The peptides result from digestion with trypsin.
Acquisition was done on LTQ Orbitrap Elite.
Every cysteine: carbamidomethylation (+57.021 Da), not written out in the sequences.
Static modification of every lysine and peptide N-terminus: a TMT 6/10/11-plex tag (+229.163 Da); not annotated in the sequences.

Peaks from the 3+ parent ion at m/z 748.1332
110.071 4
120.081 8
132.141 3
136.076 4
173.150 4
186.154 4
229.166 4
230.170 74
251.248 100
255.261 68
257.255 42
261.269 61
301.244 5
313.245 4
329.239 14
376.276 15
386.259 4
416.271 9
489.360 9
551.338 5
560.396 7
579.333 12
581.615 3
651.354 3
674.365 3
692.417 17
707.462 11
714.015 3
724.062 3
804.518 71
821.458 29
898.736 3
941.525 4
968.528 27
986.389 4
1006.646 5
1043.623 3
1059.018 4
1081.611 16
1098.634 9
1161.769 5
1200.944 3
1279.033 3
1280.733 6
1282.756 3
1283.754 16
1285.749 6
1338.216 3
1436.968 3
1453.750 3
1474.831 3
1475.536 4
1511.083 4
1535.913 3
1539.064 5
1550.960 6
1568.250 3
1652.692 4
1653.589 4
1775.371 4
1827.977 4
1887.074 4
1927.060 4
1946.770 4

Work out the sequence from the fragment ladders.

Precursor: m/z 748.1332; charge: 3+; neutral mass: 2241.378 Da.

From a start of water plus a proton (19.018), the y ions read from the C-terminal end:
y1 376.276: +357.258 = K(+229.16)
y2 489.360: +113.084 = L/I
y3 560.396: +71.036 = A
y4 707.462: +147.066 = F
y5 804.518: +97.056 = P
y6 1161.769: +357.251 = K(+229.16)
y? 1550.960: +389.191 = an unread stretch
How far from the last y ion to MH+? 691.43 = an unread stretch

b series | from N-terminus | start H+ (1.007):
b1 329.239: +328.232 = V with the terminal +229.16
b2 416.271: +87.032 = S
b3 579.333: +163.062 = Y
b4 692.417: +113.084 = L/I
b5 821.458: +129.041 = E
b6 968.528: +147.070 = F
b7 1081.611: +113.083 = L/I
b9 1535.913: +454.302 = a gap consistent with K(+229.16) + P

Assigned peptide VSYIEFLKPFALK, theoretical mass 2241.375 Da. Telling L from I takes more than these masses.

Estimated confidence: 0.99
Identified fragments: [(120.081, "Imm-F"), (136.076, "Imm-Y"), (230.170, "intact tag"), (301.244, "a1"), (329.239, "b1"), (376.276, "y1"), (416.271, "b2"), (489.360, "y2"), (551.338, "a3"), (560.396, "y3"), (579.333, "b3"), (692.417, "b4"), (707.462, "y4"), (804.518, "y5"), (821.458, "b5"), (968.528, "b6"), (1081.611, "b7"), (1161.769, "y6"), (1535.913, "b9"), (1550.960, "y9")]